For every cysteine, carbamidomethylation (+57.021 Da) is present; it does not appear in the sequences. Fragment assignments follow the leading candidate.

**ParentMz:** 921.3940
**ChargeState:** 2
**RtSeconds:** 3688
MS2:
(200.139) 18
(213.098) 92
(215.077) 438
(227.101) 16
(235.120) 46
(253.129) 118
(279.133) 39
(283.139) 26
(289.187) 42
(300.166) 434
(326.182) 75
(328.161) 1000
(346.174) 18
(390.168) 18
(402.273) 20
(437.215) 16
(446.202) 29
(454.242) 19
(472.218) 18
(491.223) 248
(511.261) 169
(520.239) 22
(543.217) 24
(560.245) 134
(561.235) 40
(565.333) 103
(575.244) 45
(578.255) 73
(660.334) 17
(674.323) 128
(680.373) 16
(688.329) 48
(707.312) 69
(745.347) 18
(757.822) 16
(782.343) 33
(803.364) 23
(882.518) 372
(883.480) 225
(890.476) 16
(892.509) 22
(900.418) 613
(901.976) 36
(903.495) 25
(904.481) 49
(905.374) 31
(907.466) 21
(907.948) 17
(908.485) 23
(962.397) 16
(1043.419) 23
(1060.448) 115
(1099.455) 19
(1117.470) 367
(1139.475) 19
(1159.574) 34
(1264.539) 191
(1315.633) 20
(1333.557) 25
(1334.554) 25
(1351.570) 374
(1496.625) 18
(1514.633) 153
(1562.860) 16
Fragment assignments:
mz,ion
213.098,y2
215.077,b2
227.101,internal-PE
300.166,a3
326.182,y3
328.161,b3
390.168,internal-PEY
437.215,y4-NH3
454.242,y4
491.223,b4
511.261,y5
560.245,b5-H2O
561.235,b5-NH3
575.244,internal-PEYGQ
578.255,b5
674.323,y6
688.329,internal-PEYGQL
707.312,b6-H2O
757.822,y13++
782.343,b7
803.364,y7
900.418,y8
1043.419,y9-NH3
1060.448,y9
1099.455,y10-H2O
1117.470,y10
1264.539,y11
1333.557,y12-H2O
1334.554,y12-NH3
1351.570,y12
1496.625,y13-H2O
1514.633,y13
ID: [+43.0058]-GNLYSFGCPEYGQLGH
Chance of being right: 0.99
Modifications: carbamylation on the N-terminus
Molecular formula: C81H112N22O26S
Calculated mass: 1840.7839 Da
Precursor mass error: -5.7 ppm
Intensity explained: 77%
Protein: Protein RCC2 (RCC2, Q9P258)
Precursor neutral mass: 1840.773 Da

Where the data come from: The sample under study is from Homo sapiens. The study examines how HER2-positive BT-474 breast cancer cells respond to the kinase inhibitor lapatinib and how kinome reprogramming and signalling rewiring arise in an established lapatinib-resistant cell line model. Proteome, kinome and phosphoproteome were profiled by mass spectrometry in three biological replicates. The sample: strain: BT-474; material: cultured breast cancer cells; extract: full proteome, hydrophilic strong anion exchange fractionation; fraction: 22. Precursor fragmentation: HCD.